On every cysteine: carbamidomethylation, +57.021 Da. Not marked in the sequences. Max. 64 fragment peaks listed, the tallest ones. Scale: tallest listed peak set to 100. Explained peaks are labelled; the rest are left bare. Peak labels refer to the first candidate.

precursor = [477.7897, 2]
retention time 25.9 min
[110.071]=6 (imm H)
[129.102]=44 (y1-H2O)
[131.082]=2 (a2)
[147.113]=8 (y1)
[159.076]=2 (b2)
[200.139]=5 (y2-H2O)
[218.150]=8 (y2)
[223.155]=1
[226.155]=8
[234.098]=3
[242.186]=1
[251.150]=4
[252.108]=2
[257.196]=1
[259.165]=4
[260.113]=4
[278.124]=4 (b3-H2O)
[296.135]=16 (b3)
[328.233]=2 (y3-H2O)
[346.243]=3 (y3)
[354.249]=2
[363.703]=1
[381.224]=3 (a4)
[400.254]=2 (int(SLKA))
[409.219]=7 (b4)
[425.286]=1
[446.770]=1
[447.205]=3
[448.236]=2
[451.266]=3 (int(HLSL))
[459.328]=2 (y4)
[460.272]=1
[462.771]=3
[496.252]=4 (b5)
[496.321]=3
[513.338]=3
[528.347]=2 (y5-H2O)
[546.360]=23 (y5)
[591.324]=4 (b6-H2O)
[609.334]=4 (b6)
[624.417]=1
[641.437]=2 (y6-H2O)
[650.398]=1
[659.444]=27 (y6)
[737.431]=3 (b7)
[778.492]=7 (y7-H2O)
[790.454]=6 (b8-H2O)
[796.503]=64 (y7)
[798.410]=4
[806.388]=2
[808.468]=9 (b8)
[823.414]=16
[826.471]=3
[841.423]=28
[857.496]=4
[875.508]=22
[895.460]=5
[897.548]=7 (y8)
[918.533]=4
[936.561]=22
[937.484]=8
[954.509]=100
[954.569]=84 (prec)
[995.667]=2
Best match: GTHLSLKAK (very high)
Modifications: none
Molecular formula: C42H75N13O12
Intensity explained: 57%
Bond coverage: 8 of 8
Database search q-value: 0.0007
Protein match: Probable ATP-dependent RNA helicase DHX35 (DHX35, Q9H5Z1)
Location: 688-696
Protein's organism: Homo sapiens
Measured neutral mass: 953.565 Da
Stretches of unproven order: none

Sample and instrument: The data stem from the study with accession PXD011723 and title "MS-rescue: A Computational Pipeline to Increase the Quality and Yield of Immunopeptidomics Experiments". Derived from Homo sapiens. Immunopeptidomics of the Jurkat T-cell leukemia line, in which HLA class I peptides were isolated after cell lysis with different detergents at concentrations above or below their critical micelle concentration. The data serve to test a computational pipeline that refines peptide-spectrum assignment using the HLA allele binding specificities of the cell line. No protease step here; the peptides were measured undigested. MS used: Orbitrap Fusion Lumos.